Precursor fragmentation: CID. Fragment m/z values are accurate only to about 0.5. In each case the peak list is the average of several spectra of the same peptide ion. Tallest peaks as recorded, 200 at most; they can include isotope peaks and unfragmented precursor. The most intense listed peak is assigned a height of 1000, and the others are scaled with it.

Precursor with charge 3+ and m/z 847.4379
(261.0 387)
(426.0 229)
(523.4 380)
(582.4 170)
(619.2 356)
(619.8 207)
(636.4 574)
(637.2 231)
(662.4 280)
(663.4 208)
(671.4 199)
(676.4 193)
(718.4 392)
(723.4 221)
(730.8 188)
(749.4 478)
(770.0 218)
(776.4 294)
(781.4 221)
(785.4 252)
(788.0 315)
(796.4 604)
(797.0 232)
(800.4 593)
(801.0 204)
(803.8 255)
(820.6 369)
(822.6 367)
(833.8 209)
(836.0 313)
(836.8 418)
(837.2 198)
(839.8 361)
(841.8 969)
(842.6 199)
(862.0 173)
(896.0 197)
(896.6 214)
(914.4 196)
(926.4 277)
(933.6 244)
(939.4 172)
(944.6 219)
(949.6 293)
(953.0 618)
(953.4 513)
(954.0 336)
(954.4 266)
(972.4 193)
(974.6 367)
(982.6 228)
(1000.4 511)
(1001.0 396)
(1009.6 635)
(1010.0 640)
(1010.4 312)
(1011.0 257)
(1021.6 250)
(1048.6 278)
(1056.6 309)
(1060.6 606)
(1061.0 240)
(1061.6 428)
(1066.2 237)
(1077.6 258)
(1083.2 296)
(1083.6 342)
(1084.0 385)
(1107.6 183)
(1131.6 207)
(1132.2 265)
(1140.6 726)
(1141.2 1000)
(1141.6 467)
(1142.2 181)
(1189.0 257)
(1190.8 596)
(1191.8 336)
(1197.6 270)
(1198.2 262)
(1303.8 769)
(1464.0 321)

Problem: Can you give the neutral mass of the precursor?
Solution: The m/z less the proton mass (1.00728), all multiplied by 3, is 2539.292 Da.

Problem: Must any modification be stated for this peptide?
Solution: No, none.

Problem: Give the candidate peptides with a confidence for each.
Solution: SNIDKLEGDHQLIQEALIFDNK
Confidence: 0.99

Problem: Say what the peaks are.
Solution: 261.0 y2+; 523.4 y4+; 619.2 b11++; 636.4 y5+; 671.4 b6+; 723.4 b13-H2O++; 749.4 y6+; 785.4 y13++; 796.4 b14++; 800.4 b7+; 820.6 y7+; 841.8 prec-H2O+++; 896.6 b16++; 949.6 y8+; 953.0 b17++; 972.4 b9+; 1010.0 b18++; 1077.6 y9+; 1083.2 b19++; 1131.6 b20-H2O++; 1140.6 b20++; 1190.8 y10+; 1191.8 y10+ M+1; 1197.6 b21++; 1303.8 y11+; 1464.0 b13+

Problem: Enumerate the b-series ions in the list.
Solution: b6, b7, b9, b11, b13, b14, b16, b17, b18, b19, b20 and b21.

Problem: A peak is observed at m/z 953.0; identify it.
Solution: Ion b17++ is the peak at m/z 953.0: the first 17 residues (SNIDKLEGDHQLIQEAL), charge 2+.

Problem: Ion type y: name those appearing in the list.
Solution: y2, y4, y5, y6, y7, y8, y9, y10, y11 and y13.